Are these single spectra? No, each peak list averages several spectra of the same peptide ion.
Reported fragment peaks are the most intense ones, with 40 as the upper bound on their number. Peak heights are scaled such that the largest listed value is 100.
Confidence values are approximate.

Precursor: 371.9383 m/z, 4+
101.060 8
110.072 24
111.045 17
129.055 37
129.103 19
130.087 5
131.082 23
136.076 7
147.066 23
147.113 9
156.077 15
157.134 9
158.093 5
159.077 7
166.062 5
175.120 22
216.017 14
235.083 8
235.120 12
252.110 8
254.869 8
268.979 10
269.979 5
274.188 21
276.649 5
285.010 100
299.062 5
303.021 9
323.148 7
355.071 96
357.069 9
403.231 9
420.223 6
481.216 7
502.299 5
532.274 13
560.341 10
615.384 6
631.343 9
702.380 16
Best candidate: SPHYIVM(+15.99)NDKKH 0.60 or AMNLDEKQWPPR 0.10 or other 0.30
The fragments do not clearly separate these candidates.
Interpreted peaks, taking the likeliest candidate: 110.072 immonium H, 156.077 y1, 136.076 immonium Y

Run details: Sampled organism(s): Escherichia coli. MS2 fragmentation method: HCD.